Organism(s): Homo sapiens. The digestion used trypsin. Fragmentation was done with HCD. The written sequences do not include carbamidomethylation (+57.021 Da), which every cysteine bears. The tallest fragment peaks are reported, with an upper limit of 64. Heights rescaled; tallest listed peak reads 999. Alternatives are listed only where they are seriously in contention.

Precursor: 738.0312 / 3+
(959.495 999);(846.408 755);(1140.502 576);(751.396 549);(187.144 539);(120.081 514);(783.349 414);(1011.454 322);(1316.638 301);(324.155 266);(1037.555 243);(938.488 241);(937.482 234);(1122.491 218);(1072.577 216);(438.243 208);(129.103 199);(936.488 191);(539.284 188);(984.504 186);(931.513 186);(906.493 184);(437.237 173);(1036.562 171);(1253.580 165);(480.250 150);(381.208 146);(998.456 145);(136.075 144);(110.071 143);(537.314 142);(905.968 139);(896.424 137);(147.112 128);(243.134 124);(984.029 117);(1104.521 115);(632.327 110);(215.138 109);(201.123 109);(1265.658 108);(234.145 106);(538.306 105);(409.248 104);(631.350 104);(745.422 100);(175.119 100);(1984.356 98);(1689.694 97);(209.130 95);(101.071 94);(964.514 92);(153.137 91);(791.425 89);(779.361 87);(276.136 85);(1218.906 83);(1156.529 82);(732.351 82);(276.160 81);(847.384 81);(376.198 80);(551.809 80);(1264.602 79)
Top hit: [Acetyl]-RLDFTGNLIEDIEDGTFSK
Est. probability: 99%
PTMs: acetylation on the N-terminus
Chemical formula: C97H150N24O35
Error: +1.0 ppm
Source protein: Mimecan (OGN, P20774)
Position in protein: 147-165
Protein's organism: Homo sapiens
Marked peaks: 120.081 imm(F) | 129.103 y1-H2O | 147.112 y1 | 215.138 int IE-CO | 234.145 y2 | 243.134 int IE | 381.208 y3 | 480.250 b8++ | 539.284 y5 | 732.351 precursor-NH3+++ | 783.349 y7 | 846.408 b7 | 896.424 y8 | 959.495 b8 | 1011.454 y9 | 1072.577 b9 | 1122.491 y10-H2O | 1140.502 y10 | 1253.580 y11 | 1316.638 b11